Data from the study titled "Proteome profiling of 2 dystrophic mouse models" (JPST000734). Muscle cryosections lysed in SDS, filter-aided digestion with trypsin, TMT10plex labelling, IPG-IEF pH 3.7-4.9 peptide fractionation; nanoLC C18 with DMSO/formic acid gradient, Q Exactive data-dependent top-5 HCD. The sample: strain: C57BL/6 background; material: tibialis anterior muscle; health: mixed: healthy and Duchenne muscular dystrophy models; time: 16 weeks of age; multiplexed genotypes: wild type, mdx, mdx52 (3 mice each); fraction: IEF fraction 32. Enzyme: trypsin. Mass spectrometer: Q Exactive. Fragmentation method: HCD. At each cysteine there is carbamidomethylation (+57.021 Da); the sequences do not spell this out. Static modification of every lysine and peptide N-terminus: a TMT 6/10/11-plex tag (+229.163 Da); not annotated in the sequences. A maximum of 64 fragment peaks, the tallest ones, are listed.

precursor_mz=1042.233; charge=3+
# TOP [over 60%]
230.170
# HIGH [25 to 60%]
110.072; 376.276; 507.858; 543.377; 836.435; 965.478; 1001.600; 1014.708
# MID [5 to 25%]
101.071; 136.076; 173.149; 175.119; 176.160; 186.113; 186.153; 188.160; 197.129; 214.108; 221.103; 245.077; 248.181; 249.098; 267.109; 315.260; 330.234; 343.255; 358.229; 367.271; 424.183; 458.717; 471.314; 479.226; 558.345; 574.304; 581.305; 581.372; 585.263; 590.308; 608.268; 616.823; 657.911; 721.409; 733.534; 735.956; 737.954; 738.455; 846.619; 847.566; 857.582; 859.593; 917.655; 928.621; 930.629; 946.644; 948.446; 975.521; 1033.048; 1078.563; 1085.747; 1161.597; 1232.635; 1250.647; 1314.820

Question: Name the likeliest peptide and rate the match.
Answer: LQSYDEITAMTGDGVNDAPALKK
Match confidence: confident, 99%

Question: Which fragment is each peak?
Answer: y1 +K = 376.276, y2 +K = 733.534, y2++ = 367.271, y3 +L = 846.619, y4 +A = 917.655, y5 +P = 1014.708, y5++ = 507.858, y6 +A = 1085.747, y6++ = 543.377, y8 +ND = 1314.820, y8++ = 657.911, y10++ +GV = 735.956, b1 +L = 343.255, b2 +Q = 471.314, b3 +S = 558.345, b4 +Y = 721.409, b5 +D = 836.435, b6 +E = 965.478, b7 +I = 1078.563, b9 +TA = 1250.647, b6-NH3 = 948.446, b8-H2O = 1161.597, b9-H2O = 1232.635, a1 = 315.260, int(DE) = 245.077, imm(Q) = 101.071, imm(Y) = 136.076, tag ion = 230.170